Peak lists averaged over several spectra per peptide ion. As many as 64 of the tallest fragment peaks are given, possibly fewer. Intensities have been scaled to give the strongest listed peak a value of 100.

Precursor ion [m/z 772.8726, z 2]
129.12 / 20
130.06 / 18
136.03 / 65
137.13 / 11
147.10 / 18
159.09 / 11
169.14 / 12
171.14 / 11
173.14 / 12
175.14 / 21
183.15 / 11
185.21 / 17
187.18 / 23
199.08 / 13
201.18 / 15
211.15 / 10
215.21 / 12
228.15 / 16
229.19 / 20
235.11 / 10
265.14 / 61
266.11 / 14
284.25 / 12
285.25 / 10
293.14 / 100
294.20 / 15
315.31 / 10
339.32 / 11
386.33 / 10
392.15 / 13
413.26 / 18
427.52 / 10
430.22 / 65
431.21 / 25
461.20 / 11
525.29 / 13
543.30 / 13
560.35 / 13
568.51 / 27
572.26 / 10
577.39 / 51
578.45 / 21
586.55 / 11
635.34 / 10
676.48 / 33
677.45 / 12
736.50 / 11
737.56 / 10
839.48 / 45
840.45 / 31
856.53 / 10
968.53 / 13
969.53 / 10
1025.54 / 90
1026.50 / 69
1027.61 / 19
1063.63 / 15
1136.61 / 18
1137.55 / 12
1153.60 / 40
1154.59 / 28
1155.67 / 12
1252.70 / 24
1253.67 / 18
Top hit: YEVQGEYVFPGTR
ID confidence: confident
Other contenders: nothing close
Formula: C71H101N17O22
Bond coverage: 8 of 12
Order not shown by the fragments: Y1-E2, V8-F9, P10-T12
Matched peaks:
y1	175.14
a2	265.14
b2	293.14
b3	392.15
y4-NH3	413.26
y4	430.22
y4 isotope	431.21
y5-NH3 or b5-NH3	560.35
y5 or b5	577.39
y6	676.48
y6 isotope	677.45
y7	839.48
y7 isotope	840.45
y8	968.53
y8 isotope	969.53
y9	1025.54
y9 isotope	1026.50
y10-NH3	1136.61
y10-NH3 isotope	1137.55
y10	1153.60
y10 isotope	1154.59
y11	1252.70
y11 isotope	1253.67

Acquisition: Sampled organism(s): Zea mays. Ions fragmented via HCD. Fragment masses are of low resolution, good to about 0.5 m/z.